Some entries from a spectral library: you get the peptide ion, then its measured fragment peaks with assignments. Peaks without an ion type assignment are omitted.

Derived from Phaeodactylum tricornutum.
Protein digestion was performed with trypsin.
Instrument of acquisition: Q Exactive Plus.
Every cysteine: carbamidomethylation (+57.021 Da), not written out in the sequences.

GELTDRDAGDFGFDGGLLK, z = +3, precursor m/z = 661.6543
147.112=61 y1
159.076=70 a2
177.101=24 internal FG-CO
187.070=84 b2
197.127=11 internal LT-H2O
205.096=14 internal FG
215.138=14 internal LT
228.133=18 internal GGL
230.076=18 internal DGG
260.195=50 y2
300.154=11 b3
343.160=23 internal DGGL
430.301=11 y4
487.322=71 y5
602.349=58 y6
672.327=11 b6
749.420=33 y7
787.355=12 b7
806.437=98 y8
842.397=29 y16^2+
898.938=15 y17^2+
899.443=22 y17^2+ M+1
915.407=10 b9
953.508=19 y9
1012.424=12 b10-H2O
1030.439=100 b10
1234.536=13 b12
Estimated probability: 98%

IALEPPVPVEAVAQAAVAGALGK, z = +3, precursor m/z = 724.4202
157.133=24 a2
169.133=31 internal PV-CO
185.128=100 b2
197.128=18 internal PV
200.103=25 internal AQ
204.134=53 y2
215.139=13 internal LE-CO
229.117=16 internal VE
242.150=19 internal AVA
243.134=52 internal LE
294.180=68 internal PPV
298.213=17 b3
317.218=25 y3
326.169=32 internal PVE
397.208=27 internal PVEA
399.260=15 a4
427.255=48 b4
445.277=55 y5
496.275=17 internal PVEAV
516.311=30 y6
615.378=15 y7
619.347=16 y14-H2O^2+
621.358=14 b6
686.419=23 y8
720.427=84 b7
757.453=61 y9
873.013=25 y19^2+
885.517=24 y10
956.547=62 y11
Estimated probability: 99%

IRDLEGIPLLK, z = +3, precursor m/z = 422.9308
88.040=7 D immonium
102.055=21 E immonium
129.102=50 y1-H2O
130.086=15 y1-NH3
147.112=46 y1
187.143=3 y3^2+
235.672=34 y4^2+
242.185=8 y2-H2O
253.165=7 b2-NH3
260.196=53 y2
324.226=23 internal IPL
373.277=13 y3
385.218=28 b3
470.332=77 y4
498.301=27 b4
514.260=3 internal RDLE
599.351=7 a5
627.344=16 b5
656.369=18 a6
666.352=7 b6-H2O
684.364=100 b6
Estimated probability: 99%

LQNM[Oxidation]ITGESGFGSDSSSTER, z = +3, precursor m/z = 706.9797
158.092=4 y1-NH3
159.077=7 internal TG
175.119=36 y1
177.102=18 internal GF-CO
187.071=10 internal GE
203.066=4 internal SD
205.097=10 internal GF
215.139=5 internal IT
225.123=3 b2-NH3
242.150=12 b2
262.086=19 internal NM[Oxidation]
288.118=5 internal TGE
292.129=4 internal SGF
304.162=6 y2
356.193=8 b3
375.170=9 internal NM[Oxidation]I
405.210=8 y3
454.192=4 y9-H2O^2+
476.218=4 internal NM[Oxidation]IT
492.241=17 y4
503.228=18 b4
579.274=25 y5
599.286=4 b5-NH3
616.313=13 b5
648.295=6 y6-H2O
666.305=64 y6
699.352=6 b6-H2O
717.361=8 b6
763.323=4 y7-H2O
774.383=6 b7
781.331=36 y7
850.357=5 y8-H2O
868.364=38 y8
886.396=3 b8-NH3
903.425=6 b8
907.374=19 y9-H2O
925.386=100 y9
1029.468=5 b10-H2O
1047.479=8 b10
1072.455=14 y10
1129.477=12 y11
1216.508=7 y12
Estimated probability: 99%

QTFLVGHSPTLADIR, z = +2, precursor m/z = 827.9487
120.081=43 F immonium
158.092=5 y1-NH3
175.118=38 y1
185.091=6 internal SP
195.087=4 internal GH
197.128=6 internal TL-H2O
212.102=12 b2-H2O
215.138=6 internal TL
225.098=4 internal HS
230.112=18 b2
271.175=5 y2-NH3
288.202=100 y2
359.169=14 b3-H2O
377.180=18 b3
472.251=5 b4-H2O
473.243=6 b4-NH3
490.264=4 b4
785.451=30 y7
818.933=16 precursor-H2O^2+
872.478=37 y8
991.529=4 y9-H2O
1009.541=20 y9
1066.562=58 y10
1165.631=19 y11
1350.666=5 b13-NH3
Estimated probability: 98%

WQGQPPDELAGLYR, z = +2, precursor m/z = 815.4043
136.075=76 Y immonium
159.091=83 W immonium
175.118=41 y1
242.149=13 internal LAG
298.116=24 b2-NH3
315.142=38 b2
371.190=11 internal ELAG
372.163=16 b3
565.793=36 y10^2+
692.412=11 y6
821.448=18 y7
1033.529=23 y9
1130.579=100 y10
1315.653=34 y12
Estimated probability: 99%